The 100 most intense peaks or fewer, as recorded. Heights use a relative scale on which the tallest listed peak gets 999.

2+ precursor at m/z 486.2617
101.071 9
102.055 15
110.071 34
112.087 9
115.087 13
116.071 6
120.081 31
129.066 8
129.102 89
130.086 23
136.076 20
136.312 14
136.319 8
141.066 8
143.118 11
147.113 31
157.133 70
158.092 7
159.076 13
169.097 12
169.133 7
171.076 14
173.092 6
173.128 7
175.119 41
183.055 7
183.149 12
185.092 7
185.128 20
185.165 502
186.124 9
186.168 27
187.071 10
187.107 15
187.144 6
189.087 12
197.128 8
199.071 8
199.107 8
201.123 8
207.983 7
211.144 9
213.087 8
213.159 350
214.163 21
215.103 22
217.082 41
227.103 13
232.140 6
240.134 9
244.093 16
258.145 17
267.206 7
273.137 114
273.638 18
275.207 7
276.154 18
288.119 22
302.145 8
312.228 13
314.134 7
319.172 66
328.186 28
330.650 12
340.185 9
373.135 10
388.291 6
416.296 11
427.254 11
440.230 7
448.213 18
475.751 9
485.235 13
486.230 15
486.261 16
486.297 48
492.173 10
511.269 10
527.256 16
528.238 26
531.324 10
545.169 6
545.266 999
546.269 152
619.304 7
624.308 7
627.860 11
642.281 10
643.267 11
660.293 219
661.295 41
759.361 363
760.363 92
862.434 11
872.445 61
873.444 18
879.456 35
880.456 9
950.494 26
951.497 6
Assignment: VLVDPESGR (confidence 0.99)
Modified residues: none | Calculated monoisotopic mass: 970.5084 Da | Intensity explained: 79% | Cleavages seen: 8 of 8 | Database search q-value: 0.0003 | Protein: Proline-rich basic protein 1 (PROB1, E7EW31) | Location: 882-890 | Residues the ladder does not order: none
What each peak is: 102.055 [immonium E] | 112.087 [immonium R-NH3] | 158.092 [y1-NH3] | 175.119 [y1] | 185.092 [internal-DP-CO] | 185.165 [a2] | 186.168 [a2 iso1] | 187.107 [internal-VD-CO] | 189.087 [internal-ES-CO] | 199.071 [internal-ES-H2O] | 199.107 [internal-PE-CO] | 213.087 [internal-DP] | 213.159 [b2] | 214.163 [b2 iso1] | 215.103 [internal-VD] | 217.082 [internal-ES] | 227.103 [internal-PE] | 232.140 [y2] | 273.137 [y5++] | 273.638 [y5++ iso1] | 302.145 [y3-NH3] | 312.228 [b3] | 314.134 [internal-PES] | 319.172 [y3] | 328.186 [internal-LVD] | 330.650 [y6++] | 427.254 [b4] | 448.213 [y4] | 486.261 [p++] | 527.256 [y5-H2O] | 528.238 [y5-NH3] | 545.266 [y5] | 546.269 [y5 iso1] | 642.281 [y6-H2O] | 643.267 [y6-NH3] | 660.293 [y6] | 661.295 [y6 iso1] | 759.361 [y7] | 760.363 [y7 iso1] | 872.445 [y8] | 873.444 [y8 iso1]

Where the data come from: Material from Homo sapiens was analysed. Sample conditions: material: right atrium biopsy; clinical group: mitral valve regurgitation; fraction: 4. Protease used: trypsin. Fragmentation was carried out by HCD, with Q Exactive as the instrument.